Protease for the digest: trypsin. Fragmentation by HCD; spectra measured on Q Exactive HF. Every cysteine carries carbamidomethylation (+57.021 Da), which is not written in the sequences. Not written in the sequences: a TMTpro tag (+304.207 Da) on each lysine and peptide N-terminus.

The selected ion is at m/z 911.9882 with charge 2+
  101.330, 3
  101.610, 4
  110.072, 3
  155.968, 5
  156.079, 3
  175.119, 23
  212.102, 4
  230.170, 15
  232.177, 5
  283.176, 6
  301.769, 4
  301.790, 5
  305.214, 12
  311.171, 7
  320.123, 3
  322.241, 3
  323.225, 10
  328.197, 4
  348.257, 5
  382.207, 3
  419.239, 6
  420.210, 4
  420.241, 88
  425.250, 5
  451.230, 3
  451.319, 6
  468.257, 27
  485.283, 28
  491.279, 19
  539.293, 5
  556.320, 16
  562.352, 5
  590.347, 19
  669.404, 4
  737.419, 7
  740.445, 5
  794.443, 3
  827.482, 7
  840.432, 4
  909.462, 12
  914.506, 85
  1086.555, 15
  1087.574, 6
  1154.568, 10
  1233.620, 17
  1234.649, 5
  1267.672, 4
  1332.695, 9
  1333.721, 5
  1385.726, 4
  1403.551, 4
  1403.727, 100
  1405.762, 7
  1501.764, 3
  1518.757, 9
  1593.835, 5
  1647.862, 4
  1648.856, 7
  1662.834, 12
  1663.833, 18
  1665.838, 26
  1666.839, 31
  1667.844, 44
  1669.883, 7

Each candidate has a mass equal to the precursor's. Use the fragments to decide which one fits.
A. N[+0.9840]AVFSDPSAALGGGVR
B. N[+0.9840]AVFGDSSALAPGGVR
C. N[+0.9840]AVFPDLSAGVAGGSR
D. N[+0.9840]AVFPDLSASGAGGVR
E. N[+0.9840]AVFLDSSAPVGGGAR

B, which is N[+0.9840]AVFGDSSALAPGGVR. b and y ions matched to peaks: 10 for A, 19 for B, 10 for C, 10 for D and 10 for E.

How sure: very strong
Explained peaks: 175.119 is y1 | 212.102 is internal-PGG | 305.214 is tag ion | 311.171 is internal-PGGV | 320.123 is internal-FGD | 420.241 is b1 | 468.257 is y5-NH3 | 485.283 is y5 | 491.279 is b2 | 539.293 is y6-NH3 | 556.320 is y6 | 562.352 is a3 | 590.347 is b3 | 669.404 is y7 | 737.419 is b4 | 740.445 is y8 | 794.443 is b5 | 827.482 is y9 | 909.462 is b6 | 914.506 is y10 | 1086.555 is y12 | 1154.568 is b9 | 1233.620 is y13 | 1332.695 is y14 | 1385.726 is y15-H2O | 1403.727 is y15 | 1648.856 is b15